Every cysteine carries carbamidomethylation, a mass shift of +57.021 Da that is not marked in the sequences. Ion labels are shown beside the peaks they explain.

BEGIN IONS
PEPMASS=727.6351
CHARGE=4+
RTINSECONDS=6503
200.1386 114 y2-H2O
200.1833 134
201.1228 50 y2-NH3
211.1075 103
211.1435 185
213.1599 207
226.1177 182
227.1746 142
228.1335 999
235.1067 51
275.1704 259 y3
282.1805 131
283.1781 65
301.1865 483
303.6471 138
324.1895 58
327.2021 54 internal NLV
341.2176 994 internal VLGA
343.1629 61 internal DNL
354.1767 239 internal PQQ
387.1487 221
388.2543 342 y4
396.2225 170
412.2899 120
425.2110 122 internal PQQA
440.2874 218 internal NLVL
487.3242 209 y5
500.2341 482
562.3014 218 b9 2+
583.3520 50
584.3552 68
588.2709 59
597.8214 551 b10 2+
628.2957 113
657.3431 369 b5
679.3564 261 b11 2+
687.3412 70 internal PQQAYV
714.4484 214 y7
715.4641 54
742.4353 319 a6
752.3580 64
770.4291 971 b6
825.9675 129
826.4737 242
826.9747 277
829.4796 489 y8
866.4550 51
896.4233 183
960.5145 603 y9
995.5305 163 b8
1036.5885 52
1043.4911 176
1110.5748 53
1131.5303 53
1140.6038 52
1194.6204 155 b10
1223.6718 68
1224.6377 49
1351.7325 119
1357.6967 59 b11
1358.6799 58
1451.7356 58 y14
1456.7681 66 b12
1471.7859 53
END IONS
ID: RHISYLPQQAYVFSGSIMDNLVLGAK 99%
Mods: none; Calculated monoisotopic mass: 2906.5113 Da; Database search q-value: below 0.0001; Neutral mass: 2906.511 Da; Order not fixed by the main ion series: R1-Y5, P7-Q8, F13-I17, N20-L21, G24-K26

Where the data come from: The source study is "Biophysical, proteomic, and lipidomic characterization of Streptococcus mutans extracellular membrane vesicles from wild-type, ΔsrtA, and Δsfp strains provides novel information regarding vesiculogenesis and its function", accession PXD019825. Source organism: Streptococcus mutans serotype C. Sample conditions: material: cytoplasmic membrane; medium: Terleckyj defined medium; genotype: srtA deletion. Enzyme used for proteolysis: trypsin. MS instrument: Q Exactive HF.